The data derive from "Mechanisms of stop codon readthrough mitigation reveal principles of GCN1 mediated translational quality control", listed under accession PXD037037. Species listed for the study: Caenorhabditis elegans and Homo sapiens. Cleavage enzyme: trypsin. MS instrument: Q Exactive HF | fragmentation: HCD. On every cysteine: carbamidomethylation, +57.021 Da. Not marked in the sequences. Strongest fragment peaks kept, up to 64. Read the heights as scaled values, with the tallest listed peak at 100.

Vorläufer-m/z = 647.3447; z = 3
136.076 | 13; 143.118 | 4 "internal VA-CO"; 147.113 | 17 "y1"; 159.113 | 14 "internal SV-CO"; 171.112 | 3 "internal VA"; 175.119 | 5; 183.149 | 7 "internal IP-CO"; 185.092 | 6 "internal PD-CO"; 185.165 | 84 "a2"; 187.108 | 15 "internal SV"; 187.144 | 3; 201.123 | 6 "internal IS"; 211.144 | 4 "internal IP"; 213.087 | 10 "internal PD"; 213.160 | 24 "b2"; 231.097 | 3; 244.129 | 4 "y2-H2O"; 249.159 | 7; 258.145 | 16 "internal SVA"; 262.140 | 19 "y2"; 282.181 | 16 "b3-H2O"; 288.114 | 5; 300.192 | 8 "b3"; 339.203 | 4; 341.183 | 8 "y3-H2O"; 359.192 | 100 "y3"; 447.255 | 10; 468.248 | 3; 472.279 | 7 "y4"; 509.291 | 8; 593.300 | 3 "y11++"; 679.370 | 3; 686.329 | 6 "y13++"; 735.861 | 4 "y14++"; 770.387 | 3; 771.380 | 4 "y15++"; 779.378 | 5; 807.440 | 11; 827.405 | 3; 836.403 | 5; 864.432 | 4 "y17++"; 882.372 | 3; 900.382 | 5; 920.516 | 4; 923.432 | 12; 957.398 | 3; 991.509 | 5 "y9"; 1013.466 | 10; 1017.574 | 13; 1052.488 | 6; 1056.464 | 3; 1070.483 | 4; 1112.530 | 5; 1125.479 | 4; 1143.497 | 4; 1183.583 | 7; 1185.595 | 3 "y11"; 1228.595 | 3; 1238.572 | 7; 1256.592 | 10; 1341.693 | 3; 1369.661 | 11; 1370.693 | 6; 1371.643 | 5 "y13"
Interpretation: VISVAVGEGHGDFSLIPDK (almost certain, 99%)
Mods: none; Error: +3.7 ppm; Explained intensity: 66%